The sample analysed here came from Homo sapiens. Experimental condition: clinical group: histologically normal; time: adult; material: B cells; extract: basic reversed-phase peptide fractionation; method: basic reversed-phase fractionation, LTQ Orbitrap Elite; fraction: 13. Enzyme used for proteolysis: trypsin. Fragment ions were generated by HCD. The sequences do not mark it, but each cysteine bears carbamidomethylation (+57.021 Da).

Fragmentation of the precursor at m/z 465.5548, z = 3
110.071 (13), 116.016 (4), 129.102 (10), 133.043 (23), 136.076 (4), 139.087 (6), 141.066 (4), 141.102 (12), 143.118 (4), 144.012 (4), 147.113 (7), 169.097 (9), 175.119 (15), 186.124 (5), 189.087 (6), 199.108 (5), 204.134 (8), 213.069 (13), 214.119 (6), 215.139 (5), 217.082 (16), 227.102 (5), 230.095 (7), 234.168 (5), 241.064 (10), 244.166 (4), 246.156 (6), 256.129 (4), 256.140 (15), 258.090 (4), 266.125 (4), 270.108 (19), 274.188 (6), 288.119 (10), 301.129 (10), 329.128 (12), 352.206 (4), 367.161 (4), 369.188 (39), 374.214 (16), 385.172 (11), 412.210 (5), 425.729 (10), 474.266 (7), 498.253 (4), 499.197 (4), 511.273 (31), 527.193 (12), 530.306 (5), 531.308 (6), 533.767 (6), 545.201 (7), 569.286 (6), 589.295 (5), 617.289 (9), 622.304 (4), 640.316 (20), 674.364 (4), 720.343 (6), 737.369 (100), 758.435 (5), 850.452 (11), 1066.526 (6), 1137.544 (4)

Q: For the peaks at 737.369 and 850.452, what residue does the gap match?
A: The observed gap, 113.083, agrees with the residue mass of leucine or isoleucine (L/I), 113.084.

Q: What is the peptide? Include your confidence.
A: CPASELPEHQAR, confident

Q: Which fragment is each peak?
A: y1 175.119 | y2 246.156 | y3 374.214 | y4 511.273 | y4(2+) 256.140 | y5 640.316 | y6 737.369 | y6(2+) 369.188 | y7 850.452 | y7(2+) 425.729 | y9 1066.526 | y9(2+) 533.767 | y10(2+) 569.286 | y11(3+) 412.210 | b2 258.090 | b3 329.128 | b5 545.201 | y5-H2O 622.304 | y6-NH3 720.343 | b5-H2O 527.193 | a1 133.043 | a2 230.095 | a3 301.129 | internal PA-CO 141.102 | internal PA 169.097 | internal SE-CO 189.087 | internal PE-CO 199.108 | internal SE 217.082 | internal PE 227.102 | internal PAS 256.129 | internal HQ 266.125 | internal ASE-H2O 270.108 | internal ASE 288.119 | internal PASE 385.172 | internal PASEL 498.253 | immonium H 110.071